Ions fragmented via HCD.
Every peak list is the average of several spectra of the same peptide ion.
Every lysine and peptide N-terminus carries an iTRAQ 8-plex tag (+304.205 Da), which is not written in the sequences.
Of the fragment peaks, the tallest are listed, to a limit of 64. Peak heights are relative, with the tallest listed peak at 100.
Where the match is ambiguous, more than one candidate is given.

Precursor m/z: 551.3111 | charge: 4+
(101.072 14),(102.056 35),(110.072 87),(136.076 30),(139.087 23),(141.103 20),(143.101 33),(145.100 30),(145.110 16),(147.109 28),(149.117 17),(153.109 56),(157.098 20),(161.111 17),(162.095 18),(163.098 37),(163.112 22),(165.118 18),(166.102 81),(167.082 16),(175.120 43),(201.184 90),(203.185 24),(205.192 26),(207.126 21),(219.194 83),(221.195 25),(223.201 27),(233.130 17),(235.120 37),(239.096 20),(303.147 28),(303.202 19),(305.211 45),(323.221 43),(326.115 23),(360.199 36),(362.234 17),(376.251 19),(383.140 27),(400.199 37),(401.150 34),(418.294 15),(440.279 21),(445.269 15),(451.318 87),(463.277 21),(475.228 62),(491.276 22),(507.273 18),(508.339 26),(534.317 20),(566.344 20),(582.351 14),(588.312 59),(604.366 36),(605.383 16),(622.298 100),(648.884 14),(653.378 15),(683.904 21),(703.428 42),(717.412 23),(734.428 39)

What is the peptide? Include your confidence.
SN[+0.9840]DITALRPYLSDK
Posterior probability: 0.99
Next best: none in contention

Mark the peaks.
136.076: Imm-Y; 305.211: intact tag; 451.318: y1; 507.273: b2; 566.344: y2; 622.298: b3; 653.378: y3; 683.904: y9(2+); 734.428: y10(2+)